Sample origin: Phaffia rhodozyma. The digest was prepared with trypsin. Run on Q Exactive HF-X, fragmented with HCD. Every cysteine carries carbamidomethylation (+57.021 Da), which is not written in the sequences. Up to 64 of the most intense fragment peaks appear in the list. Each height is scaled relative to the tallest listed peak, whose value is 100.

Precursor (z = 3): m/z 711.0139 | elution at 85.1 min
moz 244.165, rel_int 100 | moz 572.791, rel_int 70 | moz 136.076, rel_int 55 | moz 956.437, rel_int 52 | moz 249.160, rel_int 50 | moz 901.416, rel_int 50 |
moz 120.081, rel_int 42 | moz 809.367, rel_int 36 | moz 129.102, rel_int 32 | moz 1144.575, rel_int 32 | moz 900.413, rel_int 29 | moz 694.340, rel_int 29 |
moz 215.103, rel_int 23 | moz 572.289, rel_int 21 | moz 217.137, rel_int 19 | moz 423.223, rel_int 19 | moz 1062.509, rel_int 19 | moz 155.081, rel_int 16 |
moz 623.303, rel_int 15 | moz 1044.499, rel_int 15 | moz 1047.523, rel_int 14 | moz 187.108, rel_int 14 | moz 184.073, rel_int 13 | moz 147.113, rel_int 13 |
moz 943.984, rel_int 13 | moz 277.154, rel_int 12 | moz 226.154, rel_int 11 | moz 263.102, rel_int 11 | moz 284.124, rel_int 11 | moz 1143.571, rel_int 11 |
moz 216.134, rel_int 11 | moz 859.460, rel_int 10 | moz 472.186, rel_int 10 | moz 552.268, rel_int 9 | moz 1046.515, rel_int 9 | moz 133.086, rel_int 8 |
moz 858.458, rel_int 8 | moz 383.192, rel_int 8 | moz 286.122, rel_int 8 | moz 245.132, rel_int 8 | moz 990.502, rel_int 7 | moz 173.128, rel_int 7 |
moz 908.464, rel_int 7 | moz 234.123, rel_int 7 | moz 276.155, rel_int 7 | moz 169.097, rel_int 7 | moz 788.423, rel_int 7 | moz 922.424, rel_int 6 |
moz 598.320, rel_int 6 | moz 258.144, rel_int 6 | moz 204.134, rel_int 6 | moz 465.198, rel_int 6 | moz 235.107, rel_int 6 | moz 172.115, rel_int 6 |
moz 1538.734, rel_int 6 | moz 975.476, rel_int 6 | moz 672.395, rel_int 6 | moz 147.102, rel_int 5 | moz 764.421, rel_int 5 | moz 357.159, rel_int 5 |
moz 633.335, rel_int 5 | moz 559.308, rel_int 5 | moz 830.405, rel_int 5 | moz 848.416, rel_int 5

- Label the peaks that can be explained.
  147.113 [y1], 276.155 [y2], 423.223 [y3], 552.268 [y4], 623.303 [y5], 694.340 [y6], 809.367 [y7], 956.437 [y8], 1538.734 [y14], 215.103 [b2], 465.198 [b4], 975.476 [b9], 1062.509 [b10], 129.102 [y1-H2O], 258.144 [y2-H2O], 1044.499 [b10-H2O], 187.108 [a2], 383.192 [internal PVAD], 120.081 [immonium F], 136.076 [immonium Y]

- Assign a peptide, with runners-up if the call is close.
  1. VDYSKPVADSIFDAAEFEK 99%
Probably co-isolated: YLPGMADILSDPK, 2+, precursor 710.36. Ions: 244.165 [y2], 277.154 [b2], 559.308 [y5], 672.395 [y6], 858.458 [y8], 1046.515 [y10], 1143.571 [y11]